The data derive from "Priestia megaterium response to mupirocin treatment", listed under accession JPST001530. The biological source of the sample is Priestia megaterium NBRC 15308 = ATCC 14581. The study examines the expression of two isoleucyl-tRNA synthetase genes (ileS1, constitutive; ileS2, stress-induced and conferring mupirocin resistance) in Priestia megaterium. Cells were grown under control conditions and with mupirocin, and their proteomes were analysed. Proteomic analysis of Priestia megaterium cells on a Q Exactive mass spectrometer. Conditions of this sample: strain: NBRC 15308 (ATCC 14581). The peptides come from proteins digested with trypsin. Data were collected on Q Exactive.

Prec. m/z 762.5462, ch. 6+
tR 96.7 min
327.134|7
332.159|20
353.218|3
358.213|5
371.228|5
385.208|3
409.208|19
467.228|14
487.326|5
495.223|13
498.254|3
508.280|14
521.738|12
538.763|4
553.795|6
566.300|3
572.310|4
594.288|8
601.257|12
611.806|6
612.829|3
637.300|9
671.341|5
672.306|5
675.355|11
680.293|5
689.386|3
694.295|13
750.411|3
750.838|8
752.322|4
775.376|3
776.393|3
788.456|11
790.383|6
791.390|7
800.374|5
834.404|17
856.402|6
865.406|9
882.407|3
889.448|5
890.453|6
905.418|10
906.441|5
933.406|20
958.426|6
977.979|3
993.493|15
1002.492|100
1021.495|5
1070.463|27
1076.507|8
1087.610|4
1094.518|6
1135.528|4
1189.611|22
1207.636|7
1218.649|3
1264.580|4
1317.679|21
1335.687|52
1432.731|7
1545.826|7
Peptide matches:
  IKEVAAEHDITQPIFVDSEHKLTDAFENQYVPAYYVFDK | probable, 90%
Molecular formula: C211H309N49O65 | Bonds covered: 12 of 38 | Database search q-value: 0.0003 | From protein: Thiol-disulfide oxidoreductase ykuV (ykuV, A0A0B6AQK8) | Location: 81-119
Fragment matches: 1002.492 is y8; 1335.687 is b12; 1189.611 is b11-H2O; 1317.679 is b12-H2O; 332.159 is internal-PAY; 409.208 is y3; 834.404 is y6; 993.493 is b9; 508.280 is y4; 495.223 is internal-EHDI; 594.288 is internal-PAYYV; 1432.731 is b13; 327.134 is internal-YY; 1207.636 is b11; 1545.826 is b14; 553.795 is b10 2+; 671.341 is y5; 358.213 is internal-PIF; 371.228 is b3; 572.310 is internal-PIFVD; 353.218 is b3-H2O
Further peaks fit a co-eluting peptide: DLDRDNGFHMWIVSDNLLK/3 at m/z 763.38, with 487.326 is y4; 689.386 is y6; 788.456 is y7; 933.406 is b8; 1070.463 is b9; 1087.610 is y9; 1218.649 is y10